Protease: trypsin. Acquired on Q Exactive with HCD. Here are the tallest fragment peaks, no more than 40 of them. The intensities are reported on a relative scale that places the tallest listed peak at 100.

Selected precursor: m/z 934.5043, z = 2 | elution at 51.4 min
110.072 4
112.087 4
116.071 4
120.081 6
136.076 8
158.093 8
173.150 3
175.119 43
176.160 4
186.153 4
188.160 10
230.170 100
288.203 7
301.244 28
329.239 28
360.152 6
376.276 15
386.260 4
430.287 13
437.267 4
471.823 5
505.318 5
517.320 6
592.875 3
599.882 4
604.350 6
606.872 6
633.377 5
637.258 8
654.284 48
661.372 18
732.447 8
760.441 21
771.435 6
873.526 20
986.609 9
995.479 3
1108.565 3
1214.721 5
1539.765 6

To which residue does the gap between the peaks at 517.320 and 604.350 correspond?
Gap: 87.030 | Match: serine (S) | Residue mass: 87.032

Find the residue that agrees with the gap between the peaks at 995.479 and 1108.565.
Spacing 113.086 -> leucine or isoleucine (L/I), residue mass 113.084.

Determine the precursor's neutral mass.
That works out to 1866.994 Da: (m/z − 1.00728) × 2.

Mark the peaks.
175.119 is y1+ +R | 654.284 is y5+ | 995.479 is y8+ +LLD | 1108.565 is y9+ +L | 1539.765 is y14+ | 329.239 is b1+ +[TMT6plex]-V | 430.287 is b2+ +T | 517.320 is b3+ +S | 604.350 is b4+ +S | 661.372 is b5+ +G | 760.441 is b6+ +V | 873.526 is b7+ +L | 986.609 is b8+ +L | 1214.721 is b10+ +LD | 158.093 is y1-NH3+ | 360.152 is y3-NH3+ | 637.258 is y5-NH3+ | 301.244 is a1+ | 633.377 is a5+ | 732.447 is a6+ | 112.087 is imm. R-NH3 | 136.076 is imm. Y | 230.170 is cleaved tag

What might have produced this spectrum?
1. [TMT6plex]-VTSSGVLLLDNYSDR (confidence 99%)

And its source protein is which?
3',5'-cyclic-AMP phosphodiesterase 4D (Pde4d, Q01063), residues 533 to 547; number of other genes with the same peptide: 1.

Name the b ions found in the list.
b1, b2, b3, b4, b5, b6, b7, b8 and b10.

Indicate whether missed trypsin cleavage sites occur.
None were missed.